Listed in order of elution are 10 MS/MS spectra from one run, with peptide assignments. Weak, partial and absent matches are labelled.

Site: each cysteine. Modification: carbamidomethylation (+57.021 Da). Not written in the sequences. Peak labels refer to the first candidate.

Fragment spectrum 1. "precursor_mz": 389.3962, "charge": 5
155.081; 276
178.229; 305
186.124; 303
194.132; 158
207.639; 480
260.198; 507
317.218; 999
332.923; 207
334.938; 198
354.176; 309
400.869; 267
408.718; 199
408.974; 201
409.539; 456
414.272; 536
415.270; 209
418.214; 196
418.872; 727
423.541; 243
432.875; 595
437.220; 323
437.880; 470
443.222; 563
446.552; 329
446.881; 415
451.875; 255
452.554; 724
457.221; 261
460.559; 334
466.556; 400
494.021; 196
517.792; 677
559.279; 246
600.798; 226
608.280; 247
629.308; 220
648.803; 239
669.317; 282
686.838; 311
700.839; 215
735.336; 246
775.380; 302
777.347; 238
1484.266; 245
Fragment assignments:
260.198 → y2
317.218 → y3
414.272 → y4
207.639 → y4^2
517.792 → y9^2
186.124 → a2
Possible peptides:
#1 NVS[Phospho]ERKDHRPETPGIK (likely, 80%)
#2 NVSERKDHRPET[Phospho]PGIK (unlikely, 10%)
The fragments leave the site open.
Taxon: Mus musculus

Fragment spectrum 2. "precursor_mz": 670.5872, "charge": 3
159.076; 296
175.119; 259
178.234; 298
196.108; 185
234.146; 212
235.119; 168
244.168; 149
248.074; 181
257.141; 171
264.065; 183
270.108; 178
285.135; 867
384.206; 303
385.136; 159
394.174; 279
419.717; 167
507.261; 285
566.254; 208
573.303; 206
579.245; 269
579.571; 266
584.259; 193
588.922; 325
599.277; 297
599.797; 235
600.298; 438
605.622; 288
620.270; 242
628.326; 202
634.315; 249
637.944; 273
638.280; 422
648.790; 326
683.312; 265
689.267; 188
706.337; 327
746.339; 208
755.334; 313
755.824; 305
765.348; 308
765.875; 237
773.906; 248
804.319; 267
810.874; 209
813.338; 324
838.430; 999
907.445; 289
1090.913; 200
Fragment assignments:
234.146 → y2
394.174 → y3
507.261 → y4
838.430 → y7
419.717 → y7^2
620.270 → y10^2
804.319 → y14^2
159.076 → b2
907.445 → y8-H3PO4
755.334 → y14-H3PO4^2
270.108 → b3-H2O
385.136 → b4-H2O
Possible peptides:
#1 GTEDGSGS[Phospho]PHS[Phospho]PPHLCSK (likely, 75%)
#2 GTEDGS[Phospho]GSPHS[Phospho]PPHLCSK (unlikely, 15%)
The fragments leave the site open.
Taxon: Mus musculus

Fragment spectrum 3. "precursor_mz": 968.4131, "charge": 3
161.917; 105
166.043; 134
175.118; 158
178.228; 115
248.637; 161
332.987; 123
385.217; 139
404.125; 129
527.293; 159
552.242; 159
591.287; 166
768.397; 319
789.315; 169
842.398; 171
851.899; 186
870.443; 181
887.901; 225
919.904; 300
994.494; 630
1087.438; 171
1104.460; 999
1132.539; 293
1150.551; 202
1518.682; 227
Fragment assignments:
175.118 → y1
527.293 → y5
768.397 → y8
994.494 → y10
385.217 → b3
789.315 → b6
1104.460 → b9
1150.551 → y12-H3PO4
1087.438 → b9-NH3
552.242 → int. PSTEH
Possible peptides:
#1 RLDCEDVTDPSTEHSS[Phospho]PEGPSPGPTR (likely, 80%)
#2 RLDCEDVTDPSTEHS[Phospho]SPEGPSPGPTR (unlikely, 10%)
The fragments leave the site open.
Taxon: Mus musculus

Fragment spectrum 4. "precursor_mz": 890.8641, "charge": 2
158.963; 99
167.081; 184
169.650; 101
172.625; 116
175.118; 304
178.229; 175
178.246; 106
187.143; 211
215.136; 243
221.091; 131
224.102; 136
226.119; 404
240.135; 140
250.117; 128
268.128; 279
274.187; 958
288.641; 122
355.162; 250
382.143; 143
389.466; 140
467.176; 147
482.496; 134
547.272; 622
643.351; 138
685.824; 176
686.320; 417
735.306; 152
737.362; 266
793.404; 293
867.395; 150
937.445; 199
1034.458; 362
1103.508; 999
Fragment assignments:
175.118 → y1
274.187 → y2
737.362 → y6
937.445 → y8
215.136 → b2
382.143 → b3
1103.508 → y10-H3PO4
187.143 → a2
Possible peptides:
#1 TLS[Phospho]PTPS[Phospho]AEGYQDVR (probable, 85%)
#2 TLSPT[Phospho]PS[Phospho]AEGYQDVR (unlikely, 5%)
The fragments leave the site open.
Modified residues: phosphorylation on S3 and phosphorylation on S7; Share of listed intensity explained: 39%; Taxon: Mus musculus

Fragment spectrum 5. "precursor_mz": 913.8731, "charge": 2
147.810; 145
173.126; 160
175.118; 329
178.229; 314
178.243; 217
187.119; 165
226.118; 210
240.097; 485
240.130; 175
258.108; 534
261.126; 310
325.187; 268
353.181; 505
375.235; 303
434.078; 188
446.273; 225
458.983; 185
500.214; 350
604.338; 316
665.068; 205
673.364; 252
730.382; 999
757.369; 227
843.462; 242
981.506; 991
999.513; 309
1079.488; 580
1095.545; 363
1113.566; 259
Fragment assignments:
175.118 → y1
375.235 → y3
446.273 → y4
604.338 → y6
258.108 → b2
673.364 → y7-H3PO4
730.382 → y8-H3PO4
843.462 → y9-H3PO4
240.097 → b2-H2O
353.181 → b3-H2O
500.214 → b4-H2O
261.126 → int. LM[Oxidation]
Possible peptides:
#1 EQLM[Oxidation]NS[Phospho]SLGS[Phospho]GTASLR (possible, 55%)
#2 EQLM[Oxidation]NSS[Phospho]LGS[Phospho]GTASLR (possible, 45%)
The fragments leave the site open.
Taxon: Mus musculus

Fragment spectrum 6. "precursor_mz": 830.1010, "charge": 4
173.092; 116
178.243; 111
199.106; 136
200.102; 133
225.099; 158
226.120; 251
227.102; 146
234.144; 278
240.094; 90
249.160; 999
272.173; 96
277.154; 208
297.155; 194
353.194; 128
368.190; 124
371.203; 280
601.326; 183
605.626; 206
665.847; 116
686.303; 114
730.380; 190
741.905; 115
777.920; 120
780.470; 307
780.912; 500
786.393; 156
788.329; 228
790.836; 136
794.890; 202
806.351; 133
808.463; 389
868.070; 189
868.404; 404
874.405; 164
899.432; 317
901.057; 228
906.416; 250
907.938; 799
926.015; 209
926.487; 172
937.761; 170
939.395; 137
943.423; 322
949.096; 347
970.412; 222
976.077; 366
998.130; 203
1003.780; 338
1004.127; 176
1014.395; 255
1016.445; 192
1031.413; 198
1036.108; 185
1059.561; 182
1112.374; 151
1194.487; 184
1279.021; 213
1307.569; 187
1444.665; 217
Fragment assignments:
234.144 → y2
371.203 → y3
601.326 → y10^2
665.847 → y11^2
794.890 → y13^2
907.938 → y15^2
605.626 → y15^3
277.154 → b2
353.194 → y3-H2O
899.432 → y15-NH3^2
249.160 → a2
Possible peptides:
#1 LYQDTRGS[Phospho]YGS[Phospho]DPEEEEYRQQLAAHSK (unlikely, 20%)
#2 LYQDT[Phospho]RGS[Phospho]YGSDPEEEEYRQQLAAHSK (unlikely, 15%)
#3 LYQDTRGS[Phospho]Y[Phospho]GSDPEEEEYRQQLAAHSK (unlikely, 15%)
#4 LYQDT[Phospho]RGSYGS[Phospho]DPEEEEYRQQLAAHSK (unlikely, 15%)
#5 something unlisted (unlikely, 35%)
The fragments leave the site open.

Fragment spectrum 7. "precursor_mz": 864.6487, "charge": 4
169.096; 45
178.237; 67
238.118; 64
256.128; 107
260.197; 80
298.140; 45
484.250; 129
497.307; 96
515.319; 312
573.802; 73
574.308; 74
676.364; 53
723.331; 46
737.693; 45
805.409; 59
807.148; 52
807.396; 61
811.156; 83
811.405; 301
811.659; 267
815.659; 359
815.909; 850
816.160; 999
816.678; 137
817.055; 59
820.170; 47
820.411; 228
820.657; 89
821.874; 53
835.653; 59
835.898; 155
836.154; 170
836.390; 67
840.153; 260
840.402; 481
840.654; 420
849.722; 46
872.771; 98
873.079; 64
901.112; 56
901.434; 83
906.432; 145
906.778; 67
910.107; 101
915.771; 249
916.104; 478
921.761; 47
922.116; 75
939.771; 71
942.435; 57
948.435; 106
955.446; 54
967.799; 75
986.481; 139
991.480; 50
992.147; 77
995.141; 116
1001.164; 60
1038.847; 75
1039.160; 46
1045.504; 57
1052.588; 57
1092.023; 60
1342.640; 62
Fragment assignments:
260.197 → y2
515.319 → y5
676.364 → y14^2
484.250 → b4
497.307 → y5-H2O
1092.023 → y22-H3PO4^2
840.153 → parent-H3PO4^4
840.402 → parent-H3PO4^4 isotope
840.654 → parent-H3PO4^4 2nd isotope
Possible peptides:
#1 RTPEPLS[Phospho]RTGS[Phospho]QEGTSMEGSRPAAPAEPGTLK (unlikely, 10%)
#2 RTPEPLS[Phospho]RTGSQEGTS[Phospho]MEGSRPAAPAEPGTLK (unlikely, 10%)
#3 RTPEPLS[Phospho]RTGSQEGT[Phospho]SMEGSRPAAPAEPGTLK (unlikely, 5%)
#4 RTPEPLSRT[Phospho]GS[Phospho]QEGTSMEGSRPAAPAEPGTLK (unlikely, 5%)
#5 something unlisted (likely, 70%)
The fragments leave the site open.

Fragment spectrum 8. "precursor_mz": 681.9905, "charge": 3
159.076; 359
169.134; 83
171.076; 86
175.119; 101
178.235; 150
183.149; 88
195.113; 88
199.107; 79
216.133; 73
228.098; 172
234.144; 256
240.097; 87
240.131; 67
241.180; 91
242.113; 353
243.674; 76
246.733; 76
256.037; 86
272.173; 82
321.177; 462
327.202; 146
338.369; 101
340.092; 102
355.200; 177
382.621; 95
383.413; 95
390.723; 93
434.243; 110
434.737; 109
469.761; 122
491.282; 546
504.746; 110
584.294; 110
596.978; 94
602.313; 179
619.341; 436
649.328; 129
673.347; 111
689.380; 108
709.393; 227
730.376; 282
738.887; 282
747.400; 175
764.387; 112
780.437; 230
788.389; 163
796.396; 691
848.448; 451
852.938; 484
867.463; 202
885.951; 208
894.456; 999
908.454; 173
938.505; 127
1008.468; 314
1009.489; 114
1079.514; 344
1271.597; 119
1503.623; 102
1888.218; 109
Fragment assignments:
234.144 → y2
321.177 → y3
491.282 → y5
619.341 → y6
747.400 → y7
848.448 → y8
504.746 → y9^2
1079.514 → y10
738.887 → y13^2
796.396 → y14^2
852.938 → y15^2
159.076 → b2
340.092 → b3
216.133 → y2-H2O
602.313 → y6-NH3
730.376 → y7-NH3
894.456 → y16-H3PO4^2
242.113 → b3-H3PO4
355.200 → b4-H3PO4
867.463 → b8-H3PO4
938.505 → b9-H3PO4
469.761 → b9-H3PO4^2
649.328 → parent-H3PO4^3
Possible peptides:
#1 SAT[Phospho]LDRIQACTQQGLSSK (confident, 98%)
Modified residues: phosphorylation on T3; Share of listed intensity explained: 62%; Taxon: Mus musculus

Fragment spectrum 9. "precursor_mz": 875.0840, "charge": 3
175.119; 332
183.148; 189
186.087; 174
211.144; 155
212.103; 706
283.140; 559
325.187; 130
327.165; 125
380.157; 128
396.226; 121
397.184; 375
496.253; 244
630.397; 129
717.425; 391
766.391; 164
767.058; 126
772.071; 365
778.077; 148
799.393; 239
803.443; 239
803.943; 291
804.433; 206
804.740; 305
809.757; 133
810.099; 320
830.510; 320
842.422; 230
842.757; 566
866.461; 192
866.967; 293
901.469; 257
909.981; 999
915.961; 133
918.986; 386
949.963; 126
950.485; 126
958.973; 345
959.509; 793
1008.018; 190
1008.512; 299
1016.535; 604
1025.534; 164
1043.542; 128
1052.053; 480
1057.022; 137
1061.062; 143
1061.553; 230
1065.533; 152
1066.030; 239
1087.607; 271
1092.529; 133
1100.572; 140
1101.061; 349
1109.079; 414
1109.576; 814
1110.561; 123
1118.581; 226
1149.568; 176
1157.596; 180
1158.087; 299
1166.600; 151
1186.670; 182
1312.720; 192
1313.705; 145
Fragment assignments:
175.119 → y1
630.397 → y5
717.425 → y6
830.510 → y7
1087.607 → y9
1186.670 → y10
211.144 → b2
325.187 → b3
396.226 → b4
1312.720 → y12-H3PO4
803.443 → y14-H3PO4^2
958.973 → y17-H3PO4^2
1008.512 → y18-H3PO4^2
1065.533 → y19-H3PO4^2
183.148 → a2
842.422 → parent-H3PO4^3
283.140 → int. PNA
397.184 → int. PNAN
496.253 → int. PNANV
803.943 → y14-H3PO4^2 isotope
842.757 → parent-H3PO4^3 isotope
1066.030 → y19-H3PO4^2 isotope
Possible peptides:
#1 IPNANVS[Phospho]GSHRGS[Phospho]VQELSTIQIR (likely, 65%)
#2 IPNANVSGS[Phospho]HRGS[Phospho]VQELSTIQIR (unlikely, 30%)
The fragments leave the site open.
Taxon: Mus musculus

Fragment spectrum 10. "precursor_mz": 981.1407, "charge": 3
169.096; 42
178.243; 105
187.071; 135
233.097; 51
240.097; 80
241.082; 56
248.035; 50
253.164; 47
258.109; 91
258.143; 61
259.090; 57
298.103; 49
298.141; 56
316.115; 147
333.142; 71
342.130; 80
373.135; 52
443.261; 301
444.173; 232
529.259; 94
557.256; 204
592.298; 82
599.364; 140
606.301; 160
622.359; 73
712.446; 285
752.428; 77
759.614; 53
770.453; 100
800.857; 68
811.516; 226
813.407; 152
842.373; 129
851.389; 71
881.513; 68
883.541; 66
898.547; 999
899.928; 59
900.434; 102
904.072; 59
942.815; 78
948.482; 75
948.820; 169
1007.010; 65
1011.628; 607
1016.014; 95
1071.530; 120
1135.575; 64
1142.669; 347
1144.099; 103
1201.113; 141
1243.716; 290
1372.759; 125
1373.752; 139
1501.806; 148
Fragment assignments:
443.261 → y4
599.364 → y5
712.446 → y6
811.516 → y7
898.547 → y8
1011.628 → y9
1142.669 → y10
1243.716 → y11
622.359 → y11^2
1372.759 → y12
1501.806 → y13
187.071 → b2
316.115 → b3
444.173 → b4
557.256 → b5
813.407 → b7
900.434 → b8
258.143 → y2-NH3
881.513 → y8-NH3
1016.014 → y18-H3PO4^2
1144.099 → y20-H3PO4^2
298.103 → b3-H2O
606.301 → b11-H3PO4^2
800.857 → b14-H3PO4^2
851.389 → b15-H3PO4^2
529.259 → a5
948.482 → parent-H3PO4^3
169.096 → int. PA
233.097 → int. TM
240.097 → int. EQ-H2O
258.109 → int. EQ
373.135 → int. DEQ
948.820 → parent-H3PO4^3 isotope
1373.752 → y12 isotope
Possible peptides:
#1 ADEQLKQSLS[Phospho]EMEETMLSVLRPAQK (probable, 85%)
#2 ADEQLKQS[Phospho]LSEMEETMLSVLRPAQK (unlikely, 15%)
The fragments leave the site open.
Modified residues: phosphorylation on S10; Share of listed intensity explained: 79%; Taxon: Mus musculus

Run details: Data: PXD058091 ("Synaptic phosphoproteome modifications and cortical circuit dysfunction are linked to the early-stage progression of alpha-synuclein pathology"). The sample was taken from Mus musculus. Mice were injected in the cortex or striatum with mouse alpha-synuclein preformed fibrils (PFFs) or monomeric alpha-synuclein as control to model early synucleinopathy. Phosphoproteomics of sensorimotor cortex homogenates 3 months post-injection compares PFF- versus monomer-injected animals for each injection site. Experimental condition: strain: C57; material: sensorimotor cortex homogenate; treatment: alpha-synuclein preformed fibrils; time: 3 months post-injection; extract: phosphopeptide enrichment (PolyMAC). Enzyme: trypsin. Setup: Orbitrap Fusion Lumos, HCD.